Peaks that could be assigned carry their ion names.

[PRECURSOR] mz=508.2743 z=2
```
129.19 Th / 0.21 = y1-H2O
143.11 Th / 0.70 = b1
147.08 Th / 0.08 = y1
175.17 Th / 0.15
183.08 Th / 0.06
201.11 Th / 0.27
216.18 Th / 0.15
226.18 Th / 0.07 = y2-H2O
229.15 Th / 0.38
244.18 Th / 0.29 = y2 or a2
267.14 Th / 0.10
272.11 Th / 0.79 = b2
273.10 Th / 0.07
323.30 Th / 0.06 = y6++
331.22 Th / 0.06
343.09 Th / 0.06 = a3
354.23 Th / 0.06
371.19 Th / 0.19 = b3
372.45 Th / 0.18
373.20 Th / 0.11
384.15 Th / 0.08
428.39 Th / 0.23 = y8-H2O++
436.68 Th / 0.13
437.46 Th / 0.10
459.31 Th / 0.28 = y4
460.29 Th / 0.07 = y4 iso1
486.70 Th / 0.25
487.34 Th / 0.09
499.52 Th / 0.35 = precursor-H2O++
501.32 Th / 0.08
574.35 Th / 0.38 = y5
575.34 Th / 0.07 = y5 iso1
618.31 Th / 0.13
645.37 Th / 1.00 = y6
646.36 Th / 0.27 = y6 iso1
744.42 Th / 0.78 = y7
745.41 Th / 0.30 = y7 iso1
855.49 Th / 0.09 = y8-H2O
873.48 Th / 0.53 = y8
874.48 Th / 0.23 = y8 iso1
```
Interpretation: [Carbamyl]-VEVADSKPK
Reliability: probable, 85%
Next best: something unlisted [outside chance, 15%]
Mods: carbamylation on the N-terminus
Monoisotopic mass: 1014.5346 Da
Matched intensity: 74%
Cleavages seen: 6 of 8
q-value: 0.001
Protein: Periaxin (Prx, O55103)
Position in protein: 955-963
Organism: Mus musculus
Residues the ladder does not order: S6-P8

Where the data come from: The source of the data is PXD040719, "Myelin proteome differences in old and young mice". The sample derives from Mus musculus. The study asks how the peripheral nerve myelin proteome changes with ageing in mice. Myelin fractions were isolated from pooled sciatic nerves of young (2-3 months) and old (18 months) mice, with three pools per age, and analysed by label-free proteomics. Conditions of this sample: strain: C57BL/6J; material: sciatic nerve myelin fraction (pooled nerves); extract: myelin isolated by sucrose gradient ultracentrifugation. Digestion was done with trypsin. For these measurements the instrument was Orbitrap Fusion Lumos and fragmentation was done by HCD. Fragment masses are of low resolution, good to about 0.5 m/z.